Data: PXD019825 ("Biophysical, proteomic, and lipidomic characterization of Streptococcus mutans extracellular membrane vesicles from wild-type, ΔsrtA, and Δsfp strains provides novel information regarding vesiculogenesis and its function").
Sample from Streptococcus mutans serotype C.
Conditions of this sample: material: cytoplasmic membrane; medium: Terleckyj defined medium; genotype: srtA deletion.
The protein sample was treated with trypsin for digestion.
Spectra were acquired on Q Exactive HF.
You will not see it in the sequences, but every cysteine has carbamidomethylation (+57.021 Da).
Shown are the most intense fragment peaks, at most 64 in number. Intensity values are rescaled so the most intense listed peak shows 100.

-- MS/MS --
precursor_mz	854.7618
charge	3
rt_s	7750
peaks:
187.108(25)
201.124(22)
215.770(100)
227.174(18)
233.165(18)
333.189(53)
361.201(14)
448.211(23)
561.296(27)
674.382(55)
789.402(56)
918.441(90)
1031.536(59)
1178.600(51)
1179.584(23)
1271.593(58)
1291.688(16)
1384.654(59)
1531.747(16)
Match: DVDTNIENRDVIFIEDIIDTGR
How sure: 0.90
PTMs: none | Molecular formula: C109H176N30O41 | Precursor mass error: +1.0 ppm | Share of listed intensity explained: 78% | Cleavages seen: 9 of 21 | Source protein: Hypoxanthine-guanine phosphoribosyltransferase (hpt, Q8DWM8) | Position in protein: 85-106 | Neutral mass: 2561.264 Da
Peak annotations:
- a2, 187.108
- internal II, 227.174
- y3, 333.189
- y4, 448.211
- y5, 561.296
- y6, 674.382
- y7, 789.402
- y8, 918.441
- y9, 1031.536
- y10, 1178.600
- b11, 1271.593
- y11, 1291.688
- b12, 1384.654
- b13, 1531.747